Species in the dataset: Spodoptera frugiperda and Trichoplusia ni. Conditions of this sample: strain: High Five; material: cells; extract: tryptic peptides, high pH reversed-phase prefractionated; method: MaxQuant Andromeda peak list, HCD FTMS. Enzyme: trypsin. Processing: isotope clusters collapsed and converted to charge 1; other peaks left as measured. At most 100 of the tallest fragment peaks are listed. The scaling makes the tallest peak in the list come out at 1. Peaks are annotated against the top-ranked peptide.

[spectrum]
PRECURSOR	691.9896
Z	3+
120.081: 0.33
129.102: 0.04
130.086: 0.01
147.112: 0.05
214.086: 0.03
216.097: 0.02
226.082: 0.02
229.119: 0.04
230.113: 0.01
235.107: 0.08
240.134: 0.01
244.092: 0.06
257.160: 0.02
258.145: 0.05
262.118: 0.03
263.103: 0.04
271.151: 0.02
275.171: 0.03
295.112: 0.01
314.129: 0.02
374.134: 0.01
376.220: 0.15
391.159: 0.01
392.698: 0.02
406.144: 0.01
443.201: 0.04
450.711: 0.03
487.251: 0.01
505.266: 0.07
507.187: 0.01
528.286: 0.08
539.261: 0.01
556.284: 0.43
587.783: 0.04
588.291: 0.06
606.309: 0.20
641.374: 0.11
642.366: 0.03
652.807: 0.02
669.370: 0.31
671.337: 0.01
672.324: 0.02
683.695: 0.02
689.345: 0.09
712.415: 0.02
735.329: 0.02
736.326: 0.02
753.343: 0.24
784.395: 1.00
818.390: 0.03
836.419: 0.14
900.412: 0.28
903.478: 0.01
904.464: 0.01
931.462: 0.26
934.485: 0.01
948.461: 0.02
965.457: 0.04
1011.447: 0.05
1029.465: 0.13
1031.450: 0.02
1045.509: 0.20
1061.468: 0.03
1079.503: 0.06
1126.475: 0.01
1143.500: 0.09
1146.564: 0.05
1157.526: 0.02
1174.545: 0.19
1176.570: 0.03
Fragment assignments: {"147.112": "y1+ +K", "275.171": "y2+ +Q", "376.220": "y3+ +T", "505.266": "y4+ +E", "606.309": "y5+ +T", "753.343": "y6+ +M[Oxidation]", "900.412": "y7+ +F", "450.711": "y7++", "1029.465": "y8+ +E", "1143.500": "y9+ +N", "271.151": "b2+ +NR", "443.201": "b4+ +DG", "556.284": "b5+ +L", "669.370": "b6+ +I", "784.395": "b7+ +D", "392.698": "b7++", "931.462": "b8+ +F", "1045.509": "b9+ +N", "1174.545": "b10+ +E", "587.783": "b10++", "129.102": "y1-H2O+", "130.086": "y1-NH3+", "257.160": "y2-H2O+", "258.145": "y2-NH3+", "487.251": "y4-H2O+", "588.291": "y5-H2O+", "689.345": "y6-CH4SO+", "735.329": "y6-H2O+", "736.326": "y6-NH3+", "836.419": "y7-CH4SO+", "965.457": "y8-CH4SO+", "1011.447": "y8-H2O+", "1079.503": "y9-CH4SO+", "1126.475": "y9-NH3+", "539.261": "b5-NH3+", "1157.526": "b10-NH3+", "652.807": "b11-NH3++", "528.286": "a5+", "641.374": "a6+", "216.097": "int(NE-CO)", "226.082": "int(NE-H2O)", "229.119": "int(ID)", "230.113": "int(TQ)", "235.107": "int(DF-CO)", "244.092": "int(NE)", "262.118": "int(FN)", "263.103": "int(DF)", "295.112": "int(FM[Oxidation])", "391.159": "int(FNE)", "120.081": "Imm-F"}
Assignment: NRDGLIDFNEFM[Oxidation]TETQK (very high)
PTMs: oxidation on M12 | Formula: C88H136N24O32S | Theoretical neutral mass: 2072.9473 Da | Intensity explained: 93% | Bond coverage: 14 of 16 | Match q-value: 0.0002